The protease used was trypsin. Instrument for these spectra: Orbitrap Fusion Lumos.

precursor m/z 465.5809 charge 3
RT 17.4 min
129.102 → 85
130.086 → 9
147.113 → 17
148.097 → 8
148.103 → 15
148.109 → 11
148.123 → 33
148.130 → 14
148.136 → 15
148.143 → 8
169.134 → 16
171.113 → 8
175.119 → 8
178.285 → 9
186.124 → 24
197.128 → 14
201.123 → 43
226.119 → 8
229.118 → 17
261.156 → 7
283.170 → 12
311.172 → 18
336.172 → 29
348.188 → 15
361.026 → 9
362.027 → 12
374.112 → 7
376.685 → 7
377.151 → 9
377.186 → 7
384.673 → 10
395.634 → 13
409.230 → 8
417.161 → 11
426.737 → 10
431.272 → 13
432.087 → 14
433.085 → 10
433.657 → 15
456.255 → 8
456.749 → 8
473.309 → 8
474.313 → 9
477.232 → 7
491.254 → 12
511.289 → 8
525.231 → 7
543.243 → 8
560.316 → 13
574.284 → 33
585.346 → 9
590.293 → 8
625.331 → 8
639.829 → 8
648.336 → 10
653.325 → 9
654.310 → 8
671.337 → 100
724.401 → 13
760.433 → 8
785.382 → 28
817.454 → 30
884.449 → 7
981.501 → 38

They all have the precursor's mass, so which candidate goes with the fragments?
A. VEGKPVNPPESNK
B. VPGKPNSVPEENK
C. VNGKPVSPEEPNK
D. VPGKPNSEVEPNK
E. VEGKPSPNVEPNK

VEGKPVNPPESNK, labeled A.

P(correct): 99%
Fragment ions:
  129.102 y(1)-H2O
  130.086 y(1)-NH3
  147.113 y(1)
  169.134 internal-PV-CO
  186.124 internal-GK
  197.128 internal-PV
  201.123 a(2)
  229.118 b(2)
  261.156 y(2)
  311.172 internal-PVN
  336.172 y(6)(2+)
  348.188 y(3)
  477.232 y(4)
  491.254 y(9)(2+)
  511.289 b(5)
  525.231 internal-PPESN
  574.284 y(5)
  648.336 y(12)(2+)
  653.325 y(6)-H2O
  654.310 y(6)-NH3
  671.337 y(6)
  724.401 b(7)
  785.382 y(7)
  884.449 y(8)
  981.501 y(9)